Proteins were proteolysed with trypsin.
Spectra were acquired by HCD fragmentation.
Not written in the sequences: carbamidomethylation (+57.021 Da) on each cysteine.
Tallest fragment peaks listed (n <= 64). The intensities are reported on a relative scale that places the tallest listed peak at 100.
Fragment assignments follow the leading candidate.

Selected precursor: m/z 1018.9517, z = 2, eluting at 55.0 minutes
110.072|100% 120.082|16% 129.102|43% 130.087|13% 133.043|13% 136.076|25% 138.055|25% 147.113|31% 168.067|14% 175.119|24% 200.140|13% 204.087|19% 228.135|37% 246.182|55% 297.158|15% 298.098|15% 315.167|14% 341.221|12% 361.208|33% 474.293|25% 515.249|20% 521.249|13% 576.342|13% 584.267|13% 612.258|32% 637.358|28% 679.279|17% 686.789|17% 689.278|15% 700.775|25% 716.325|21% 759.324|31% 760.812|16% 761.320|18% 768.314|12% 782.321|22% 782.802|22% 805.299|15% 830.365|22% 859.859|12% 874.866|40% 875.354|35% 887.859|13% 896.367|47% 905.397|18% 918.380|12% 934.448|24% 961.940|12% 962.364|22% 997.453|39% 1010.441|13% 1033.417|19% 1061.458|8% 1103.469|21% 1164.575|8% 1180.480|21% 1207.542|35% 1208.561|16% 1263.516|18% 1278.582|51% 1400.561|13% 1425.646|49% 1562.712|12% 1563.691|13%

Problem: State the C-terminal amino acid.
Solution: K, lysine.

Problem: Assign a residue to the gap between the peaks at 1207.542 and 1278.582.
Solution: They sit 71.040 apart, and that matches alanine (A) (residue mass 71.037).

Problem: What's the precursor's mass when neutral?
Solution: Evaluating 2 × (m/z − 1.00728) gives 2035.889 Da.

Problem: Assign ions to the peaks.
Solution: 147.113 y1 +K, 246.182 y2 +V, 361.208 y3 +D, 474.293 y4 +I, 637.358 y5 +Y, 934.448 y7 +CH, 1207.542 y10 +SAD, 1278.582 y11 +A, 1425.646 y12 +F, 1562.712 y13 +H, 905.397 y15^2+ +SC, 961.940 y16^2+ +I, 228.135 b2 +[Carbamyl]-AI, 315.167 b3 +S, 612.258 b5 +CH, 759.324 b6 +F, 830.365 b7 +A, 1103.469 b10 +SAD, 1400.561 b12 +CH, 700.775 b12^2+, 896.367 b15^2+ +YID, 129.102 y1-18, 130.087 y1-17, 297.158 b3-18, 200.140 a2, 584.267 a5, 1010.441 prec-17^2+, 298.098 int. CH, 110.072 Imm-H, 120.082 Imm-F, 133.043 Imm-C(cam), 136.076 Imm-Y

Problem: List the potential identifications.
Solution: [Carbamyl]-AISCHFASADCHYIDVK
Posterior probability: 99%
Next best: none

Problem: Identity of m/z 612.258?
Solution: The ion at m/z 612.258 is b5, corresponding to the first 5 residues (AISCH), charge 1+.